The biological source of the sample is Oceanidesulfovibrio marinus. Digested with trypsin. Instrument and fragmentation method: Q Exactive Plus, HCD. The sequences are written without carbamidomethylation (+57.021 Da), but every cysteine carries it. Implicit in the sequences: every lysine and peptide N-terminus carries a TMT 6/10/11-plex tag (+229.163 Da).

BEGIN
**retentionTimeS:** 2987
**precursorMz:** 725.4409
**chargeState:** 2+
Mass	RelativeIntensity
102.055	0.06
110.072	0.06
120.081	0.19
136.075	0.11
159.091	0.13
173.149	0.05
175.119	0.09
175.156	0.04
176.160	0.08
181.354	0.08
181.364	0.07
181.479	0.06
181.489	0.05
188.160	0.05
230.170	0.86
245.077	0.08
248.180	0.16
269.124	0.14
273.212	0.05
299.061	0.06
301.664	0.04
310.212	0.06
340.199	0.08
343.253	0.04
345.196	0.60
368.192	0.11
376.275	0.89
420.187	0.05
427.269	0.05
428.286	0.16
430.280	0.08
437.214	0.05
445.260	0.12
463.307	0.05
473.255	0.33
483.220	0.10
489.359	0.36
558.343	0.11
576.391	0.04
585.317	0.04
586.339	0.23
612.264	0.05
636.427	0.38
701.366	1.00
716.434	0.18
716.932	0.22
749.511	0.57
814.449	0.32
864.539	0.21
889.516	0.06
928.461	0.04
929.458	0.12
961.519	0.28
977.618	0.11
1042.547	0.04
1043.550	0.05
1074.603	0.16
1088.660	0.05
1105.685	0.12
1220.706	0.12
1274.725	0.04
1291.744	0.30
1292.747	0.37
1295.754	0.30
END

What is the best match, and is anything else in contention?
DQLDIFLK
Probability: 99%
Not ruled out: none close

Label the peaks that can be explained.
y1 = 376.275, y2 = 489.359, y3 = 636.427, y4 = 749.511, y5 = 864.539, y6 = 977.618, y7 = 1105.685, b1 = 345.196, b2 = 473.255, b3 = 586.339, b4 = 701.366, b5 = 814.449, b6 = 961.519, b7 = 1074.603, y7-NH3 = 1088.660, a2 = 445.260, a3 = 558.343, parent-H2O++ = 716.434, parent-NH3++ = 716.932, Imm-F = 120.081, intact tag = 230.170

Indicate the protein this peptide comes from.
Chromosome partitioning protein ParB (DQK91_04125, A0A6P1ZJU7), residues 291 to 298.

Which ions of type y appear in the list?
y1, y2, y3, y4, y5, y6 and y7.

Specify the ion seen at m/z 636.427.
m/z 636.427 is due to y3, that is, the last 3 residues (FLK), charge 1+.

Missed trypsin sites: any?
No missed sites.